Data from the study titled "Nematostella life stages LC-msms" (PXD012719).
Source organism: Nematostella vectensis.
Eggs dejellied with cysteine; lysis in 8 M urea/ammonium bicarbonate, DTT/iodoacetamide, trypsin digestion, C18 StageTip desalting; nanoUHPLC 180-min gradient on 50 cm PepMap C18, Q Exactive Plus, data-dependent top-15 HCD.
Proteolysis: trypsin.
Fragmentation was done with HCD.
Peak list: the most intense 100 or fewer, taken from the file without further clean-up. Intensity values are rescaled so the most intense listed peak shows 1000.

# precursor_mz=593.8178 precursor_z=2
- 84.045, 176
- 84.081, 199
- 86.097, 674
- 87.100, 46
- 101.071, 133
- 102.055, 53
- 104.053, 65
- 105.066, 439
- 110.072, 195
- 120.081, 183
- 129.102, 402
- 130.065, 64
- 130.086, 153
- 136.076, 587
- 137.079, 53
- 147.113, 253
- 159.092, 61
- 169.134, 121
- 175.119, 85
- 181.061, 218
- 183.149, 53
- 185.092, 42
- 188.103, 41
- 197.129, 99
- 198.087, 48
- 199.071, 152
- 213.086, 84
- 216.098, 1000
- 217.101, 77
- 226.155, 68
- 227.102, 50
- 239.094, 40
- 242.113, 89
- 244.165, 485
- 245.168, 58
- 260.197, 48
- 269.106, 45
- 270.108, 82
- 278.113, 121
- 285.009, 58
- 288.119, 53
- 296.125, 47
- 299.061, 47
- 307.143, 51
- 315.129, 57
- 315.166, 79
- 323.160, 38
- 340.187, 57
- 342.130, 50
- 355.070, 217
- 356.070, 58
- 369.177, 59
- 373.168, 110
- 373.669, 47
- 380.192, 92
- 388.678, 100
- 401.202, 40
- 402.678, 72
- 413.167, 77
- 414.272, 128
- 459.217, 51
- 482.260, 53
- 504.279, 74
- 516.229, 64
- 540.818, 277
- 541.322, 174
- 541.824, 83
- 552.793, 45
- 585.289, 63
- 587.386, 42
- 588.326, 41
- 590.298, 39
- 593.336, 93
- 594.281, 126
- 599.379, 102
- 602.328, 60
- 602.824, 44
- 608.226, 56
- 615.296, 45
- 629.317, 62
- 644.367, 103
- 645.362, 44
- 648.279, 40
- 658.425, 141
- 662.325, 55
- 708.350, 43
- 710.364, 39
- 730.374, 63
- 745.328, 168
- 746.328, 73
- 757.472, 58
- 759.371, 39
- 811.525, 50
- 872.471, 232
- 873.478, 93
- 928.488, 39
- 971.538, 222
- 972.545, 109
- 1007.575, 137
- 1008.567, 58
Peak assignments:
mz,ion
216.098,b2
86.097,L/I immonium
244.165,y2
129.102,y1-H2O
147.113,y1
872.471,y8
971.538,y9
84.081,K-NH3 immonium
84.045,E-H2O immonium
130.086,y1-NH3
199.071,b2-NH3
101.071,Q immonium
414.272,y4
972.545,y9 13C
644.367,y6
873.478,y8 13C
270.108,int. TEG-H2O
315.166,b3
217.101,b2 13C
413.167,b4-NH3
226.155,y2-H2O
245.168,y2 13C
102.055,E immonium
288.119,int. TEG
198.087,b2-H2O
87.100,L/I immonium 13C
188.103,a2
401.202,int. ITEG
Top candidate: SQVDITEGIPK
Match confidence: 99%
Molecular formula: C51H87N13O19
Error: -2.6 ppm
Backbone bonds with an ion: 6 of 10